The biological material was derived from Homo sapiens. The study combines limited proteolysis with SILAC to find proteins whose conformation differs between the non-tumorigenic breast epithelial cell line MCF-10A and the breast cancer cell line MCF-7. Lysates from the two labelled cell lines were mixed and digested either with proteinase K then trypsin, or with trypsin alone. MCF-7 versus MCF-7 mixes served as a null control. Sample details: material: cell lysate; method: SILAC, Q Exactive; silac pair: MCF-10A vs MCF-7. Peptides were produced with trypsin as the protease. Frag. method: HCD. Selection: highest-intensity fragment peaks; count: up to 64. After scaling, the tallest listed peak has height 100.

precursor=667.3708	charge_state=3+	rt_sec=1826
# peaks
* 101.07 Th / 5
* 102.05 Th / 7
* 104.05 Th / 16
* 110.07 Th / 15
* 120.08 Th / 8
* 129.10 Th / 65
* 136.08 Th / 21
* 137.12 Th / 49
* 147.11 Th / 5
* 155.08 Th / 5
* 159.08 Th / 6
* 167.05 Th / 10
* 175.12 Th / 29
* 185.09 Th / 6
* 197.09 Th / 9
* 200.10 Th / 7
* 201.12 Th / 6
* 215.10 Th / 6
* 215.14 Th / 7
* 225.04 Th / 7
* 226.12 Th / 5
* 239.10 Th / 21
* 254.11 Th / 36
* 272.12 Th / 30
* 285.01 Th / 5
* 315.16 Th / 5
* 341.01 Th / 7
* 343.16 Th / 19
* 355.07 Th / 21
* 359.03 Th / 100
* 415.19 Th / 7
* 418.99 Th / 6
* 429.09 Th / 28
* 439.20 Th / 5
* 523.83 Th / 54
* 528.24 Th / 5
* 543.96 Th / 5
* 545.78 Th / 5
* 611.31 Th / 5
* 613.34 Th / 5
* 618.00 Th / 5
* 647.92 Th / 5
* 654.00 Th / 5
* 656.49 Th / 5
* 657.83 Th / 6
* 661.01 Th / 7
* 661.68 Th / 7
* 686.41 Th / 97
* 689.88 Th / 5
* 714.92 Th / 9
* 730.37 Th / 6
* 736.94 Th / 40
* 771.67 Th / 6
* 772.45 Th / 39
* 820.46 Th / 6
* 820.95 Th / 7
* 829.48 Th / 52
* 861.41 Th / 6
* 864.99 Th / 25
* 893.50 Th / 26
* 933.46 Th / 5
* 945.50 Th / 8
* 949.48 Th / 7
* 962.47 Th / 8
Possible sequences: {"(ac)-ATGANATPLDFPSKKRKR": 0.90}
Elemental formula: C87H146N28O26; Calculated monoisotopic mass: 1999.0963 Da; Precursor mass error: -2.9 ppm; Share of listed intensity explained: 48%; Measured neutral mass: 1999.091 Da
Peak labels: [(175.12, "y1"), (523.83, "y8++"), (686.41, "y11++"), (736.94, "y12++"), (772.45, "y13++"), (829.48, "y14++"), (864.99, "y15++"), (893.50, "y16++"), (215.10, "b2"), (272.12, "b3"), (343.16, "b4"), (528.24, "b6"), (820.46, "y14-H2O++"), (820.95, "y14-NH3++"), (197.09, "b2-H2O"), (254.11, "b3-H2O"), (439.20, "b5-H2O"), (159.08, "int TG"), (185.09, "int PS"), (120.08, "F immonium")]